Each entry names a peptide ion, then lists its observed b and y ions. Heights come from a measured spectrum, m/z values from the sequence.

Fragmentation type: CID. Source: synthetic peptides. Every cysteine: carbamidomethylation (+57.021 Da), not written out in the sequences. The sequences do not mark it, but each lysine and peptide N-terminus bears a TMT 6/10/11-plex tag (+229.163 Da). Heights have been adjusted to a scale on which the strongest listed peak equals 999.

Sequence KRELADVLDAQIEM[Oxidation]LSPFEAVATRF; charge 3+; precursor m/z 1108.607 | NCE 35
494.272	83 "y4"
586.364	583 "b6++"
587.428	83 "b1"
635.898	83 "b7++"
664.378	83 "y6"
692.850	125 "y12++"
749.953	999 "b9++"
785.472	125 "b10++"
793.420	42 "y7"
849.501	583 "b11++"
872.572	42 "b3"
906.043	250 "b12++"
940.489	42 "y8"
970.565	291 "b13++"
970.975	250 "y17++"
1037.542	500 "y9"
1044.082	291 "b14++"
1056.693	42 "b5"
1077.051	208 "y19++"
1124.573	333 "y10"
1134.564	83 "y20++"
1144.140	125 "b16++"
1171.720	125 "b6"
1237.658	166 "y11"
1270.788	42 "b7"
1330.722	42 "b19++"
1366.241	42 "b20++"
1383.872	83 "b8"
1384.693	166 "y12"
1415.775	125 "b21++"
1451.293	125 "b22++"
1498.899	125 "b9"
1513.736	83 "y13"
1825.915	125 "y16"

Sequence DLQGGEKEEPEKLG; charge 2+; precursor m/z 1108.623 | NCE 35
345.197	150 "b1"
458.281	80 "b2"
515.785	60 "y7++"
546.381	160 "y3"
586.340	70 "b3"
658.367	20 "b8++"
675.424	40 "y4"
694.414	160 "y8++"
700.383	80 "b5"
722.888	40 "b9++"
758.935	80 "y9++"
771.414	110 "b10++"
772.477	460 "y5"
787.445	20 "y10++"
815.956	190 "y11++"
829.425	200 "b6"
835.935	260 "b11++"
879.986	130 "y12++"
901.519	150 "y6"
936.528	999 "y13++"
1014.564	729 "b12++"
1030.562	370 "y7"
1071.106	689 "b13++"
1186.683	100 "b7"
1315.726	120 "b8"
1387.820	170 "y8"
1444.768	370 "b9"
1516.862	40 "y9"
1573.884	40 "y10"
1630.905	110 "y11"
1670.864	140 "b11"
1872.048	50 "y13"

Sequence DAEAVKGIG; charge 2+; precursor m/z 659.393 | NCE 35
345.197	160 "b1"
416.234	100 "b2"
451.779	30 "y7++"
487.298	40 "y8++"
536.824	280 "b6++"
545.277	240 "b3"
565.335	460 "b7++"
603.403	200 "y4"
616.314	180 "b4"
621.877	999 "b8++"
702.471	70 "y5"
715.382	120 "b5"
773.508	150 "y6"
902.551	100 "y7"
973.588	170 "y8"
1072.640	10 "b6"
1129.662	10 "b7"

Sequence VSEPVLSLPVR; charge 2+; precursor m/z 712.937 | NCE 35
329.239	260 "b1"
371.240	90 "y3"
416.271	140 "b2"
484.324	50 "y4"
545.313	669 "b3"
571.356	80 "y5"
642.366	40 "b4"
684.440	100 "y6"
741.434	170 "b5"
783.509	30 "y7"
854.518	140 "b6"
880.561	999 "y8"
941.551	180 "b7"
1009.604	120 "y9"
1054.635	240 "b8"
1096.636	709 "y10"
1151.687	10 "b9"
1250.756	130 "b10"

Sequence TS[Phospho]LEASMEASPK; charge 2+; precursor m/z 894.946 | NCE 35
331.218	90 "b1"
376.276	410 "y1"
446.244	60 "y6++"
473.328	999 "y2"
489.760	70 "y7++"
498.216	70 "b2"
560.361	330 "y3"
589.800	80 "y9++"
611.300	150 "b3"
631.398	390 "y4"
646.342	50 "y10++"
729.841	110 "y11++"
740.343	400 "b4"
760.440	220 "y5"
811.380	270 "b5"
978.513	390 "y7"
1029.453	20 "b7"
1049.550	430 "y8"
1158.495	240 "b8"
1178.592	410 "y9"
1229.532	160 "b9"
1291.677	290 "y10"
1316.564	120 "b10"
1413.617	170 "b11"
1458.675	10 "y11"

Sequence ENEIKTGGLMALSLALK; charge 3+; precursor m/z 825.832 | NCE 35
359.213	68 "b1"
376.276	613 "y1"
472.821	45 "y7++"
473.256	45 "b2"
489.360	681 "y2"
536.824	136 "b5++"
560.397	522 "y3"
587.348	363 "b6++"
594.883	45 "y9++"
602.298	386 "b3"
615.858	91 "b7++"
644.369	250 "b8++"
651.904	23 "y11++"
673.481	295 "y4"
700.911	386 "b9++"
702.428	91 "y12++"
715.382	68 "b4"
760.513	681 "y5"
766.431	840 "b10++"
801.950	999 "b11++"
858.492	885 "b12++"
873.597	250 "y6"
881.057	159 "y13++"
902.008	704 "b13++"
937.599	272 "y14++"
944.634	295 "y7"
958.550	340 "b14++"
994.069	590 "b15++"
1002.121	45 "y15++"
1050.611	568 "b16++"
1059.142	182 "y16++"
1072.640	45 "b5"
1075.675	159 "y8"
1173.688	45 "b6"
1188.759	45 "y9"
1245.780	45 "y10"
1302.802	45 "y11"
1400.815	23 "b9"
1403.849	45 "y12"

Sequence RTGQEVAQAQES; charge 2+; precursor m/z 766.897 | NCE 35
363.151	10 "y3"
386.271	20 "b1"
434.188	10 "y4"
450.759	20 "b6++"
486.277	30 "b7++"
544.340	20 "b3"
550.307	220 "b8++"
562.247	10 "y5"
585.825	140 "b9++"
633.284	20 "y6"
649.854	529 "b10++"
672.399	20 "b4"
714.376	999 "b11++"
732.352	10 "y7"
801.442	90 "b5"
900.510	120 "b6"
971.547	120 "b7"
1099.606	120 "b8"
1170.643	100 "b9"
1298.701	20 "b10"